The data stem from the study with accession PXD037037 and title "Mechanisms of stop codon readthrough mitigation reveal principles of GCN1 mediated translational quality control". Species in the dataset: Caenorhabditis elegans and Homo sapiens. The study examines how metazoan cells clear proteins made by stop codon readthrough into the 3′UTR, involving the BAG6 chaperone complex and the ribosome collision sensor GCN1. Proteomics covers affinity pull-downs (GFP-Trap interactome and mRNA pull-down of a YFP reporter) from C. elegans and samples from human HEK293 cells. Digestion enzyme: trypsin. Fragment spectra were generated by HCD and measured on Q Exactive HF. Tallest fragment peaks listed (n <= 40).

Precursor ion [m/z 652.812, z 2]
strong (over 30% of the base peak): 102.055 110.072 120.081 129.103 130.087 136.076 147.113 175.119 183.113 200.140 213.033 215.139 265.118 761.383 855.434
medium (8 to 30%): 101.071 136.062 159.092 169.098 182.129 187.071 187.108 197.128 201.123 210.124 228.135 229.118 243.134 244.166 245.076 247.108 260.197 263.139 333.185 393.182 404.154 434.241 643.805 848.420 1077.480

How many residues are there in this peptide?
The peptide is 11 residues long.

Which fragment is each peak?
147.113 -> y1, 434.241 -> y3, 761.383 -> y6, 848.420 -> y7, 1077.480 -> y9, 228.135 -> b2, 129.103 -> y1-18, 130.087 -> y1-17, 210.124 -> b2-18, 101.071 -> a1, 200.140 -> a2, 643.805 -> p-18^2, 102.055 -> immonium E, 159.092 -> immonium W

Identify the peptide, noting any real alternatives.
* QVNDSPETTWK 0.99